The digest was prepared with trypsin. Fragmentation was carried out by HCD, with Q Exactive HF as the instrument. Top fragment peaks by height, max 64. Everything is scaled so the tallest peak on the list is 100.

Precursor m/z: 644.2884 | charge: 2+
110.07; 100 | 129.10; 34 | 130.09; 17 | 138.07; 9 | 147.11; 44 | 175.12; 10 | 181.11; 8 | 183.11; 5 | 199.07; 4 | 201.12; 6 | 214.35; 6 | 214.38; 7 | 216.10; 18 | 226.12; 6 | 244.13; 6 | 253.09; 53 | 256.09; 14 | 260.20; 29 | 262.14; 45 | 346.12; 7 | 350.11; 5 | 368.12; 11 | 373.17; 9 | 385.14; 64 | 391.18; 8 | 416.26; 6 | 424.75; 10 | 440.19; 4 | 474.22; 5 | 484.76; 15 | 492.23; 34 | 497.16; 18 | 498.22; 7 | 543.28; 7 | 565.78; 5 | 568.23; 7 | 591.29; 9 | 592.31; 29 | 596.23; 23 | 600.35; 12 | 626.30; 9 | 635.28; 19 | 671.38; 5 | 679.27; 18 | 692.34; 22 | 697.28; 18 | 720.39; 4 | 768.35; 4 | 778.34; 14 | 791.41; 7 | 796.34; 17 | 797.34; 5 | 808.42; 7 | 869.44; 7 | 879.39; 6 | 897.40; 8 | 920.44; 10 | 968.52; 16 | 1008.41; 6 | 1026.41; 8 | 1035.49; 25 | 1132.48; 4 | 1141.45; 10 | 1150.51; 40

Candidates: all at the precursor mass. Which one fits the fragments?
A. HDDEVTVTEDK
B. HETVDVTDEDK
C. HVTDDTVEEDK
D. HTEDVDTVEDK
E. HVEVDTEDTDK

Which one? A, HDDEVTVTEDK. Series b and y, matched ions: 17 for A, 7 for B, 8 for C, 9 for D and 4 for E.

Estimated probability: 99%
Fragment annotation:
147.11 → y1
262.14 → y2
391.18 → y3
492.23 → y4
591.29 → y5
692.34 → y6
791.41 → y7
1035.49 → y9
1150.51 → y10
253.09 → b2
368.12 → b3
497.16 → b4
596.23 → b5
697.28 → b6
796.34 → b7
897.40 → b8
1141.45 → b10
129.10 → y1-H2O
130.09 → y1-NH3
244.13 → y2-H2O
373.17 → y3-H2O
474.22 → y4-H2O
1132.48 → y10-H2O
350.11 → b3-H2O
679.27 → b6-H2O
778.34 → b7-H2O
879.39 → b8-H2O
440.19 → b8-H2O(2+)
1008.41 → b9-H2O
635.28 → p-H2O(2+)
183.11 → internal-VT-H2O
201.12 → internal-VT
346.12 → internal-TED
110.07 → immonium H